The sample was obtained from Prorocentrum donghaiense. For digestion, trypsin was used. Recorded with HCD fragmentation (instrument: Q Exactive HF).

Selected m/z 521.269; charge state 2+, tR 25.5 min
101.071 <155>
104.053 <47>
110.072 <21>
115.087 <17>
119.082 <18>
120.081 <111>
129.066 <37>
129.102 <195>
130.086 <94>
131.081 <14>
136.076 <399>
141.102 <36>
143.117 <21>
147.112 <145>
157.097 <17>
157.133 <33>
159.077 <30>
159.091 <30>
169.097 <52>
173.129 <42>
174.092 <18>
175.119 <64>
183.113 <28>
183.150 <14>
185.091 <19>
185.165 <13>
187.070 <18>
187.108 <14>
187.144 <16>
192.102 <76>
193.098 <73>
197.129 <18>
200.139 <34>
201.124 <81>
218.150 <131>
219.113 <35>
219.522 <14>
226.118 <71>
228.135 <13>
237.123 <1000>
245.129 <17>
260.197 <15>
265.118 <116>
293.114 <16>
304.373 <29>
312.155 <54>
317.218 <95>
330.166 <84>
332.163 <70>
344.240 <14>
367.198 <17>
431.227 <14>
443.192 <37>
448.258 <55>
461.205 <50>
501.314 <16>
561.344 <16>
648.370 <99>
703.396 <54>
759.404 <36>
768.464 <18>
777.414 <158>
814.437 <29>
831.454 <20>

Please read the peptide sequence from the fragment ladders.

The precursor, m/z 521.269 with charge state 2+, has neutral mass 1040.523 Da.

For the y series, read from the C-terminus and start from water plus a proton (19.018):
y1 147.112: +128.094 = K
y2 218.150: +71.038 = A
y3 317.218: +99.068 = V
y4 448.258: +131.040 = M
y5 561.344: +113.086 = L/I
y6 648.370: +87.026 = S
y7 777.414: +129.044 = E
Step from the final y ion to the whole peptide (MH+): 264.12 = a gap that fits T + Y (order open)

What the steps support is [264.12 Da]ESLMVAK; they leave the rest open. I and L are not distinguished.

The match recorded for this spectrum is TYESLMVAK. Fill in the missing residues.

Gap 264.12 -> TY (264.111)
Peptide mass: 1040.521 Da (calculated).

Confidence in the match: 99%
Ions assigned:
* 237.12 = a2+
* 136.08 = imm(Y)
* 129.10 = y1-H2O+
* 777.41 = y7+
* 147.11 = y1+
* 218.15 = y2+
* 265.12 = b2+
* 648.37 = y6+
* 317.22 = y3+
* 130.09 = y1-NH3+
* 330.17 = int ESL
* 201.12 = y2-NH3+
* 332.16 = int SLM
* 448.26 = y4+
* 312.16 = int ESL-H2O
* 461.21 = int ESLM
* 104.05 = imm(M)
* 759.40 = y7-H2O+
* 200.14 = y2-H2O+
* 245.13 = int LM
* 561.34 = y5+
* 293.11 = int YE
* 431.23 = y4-NH3+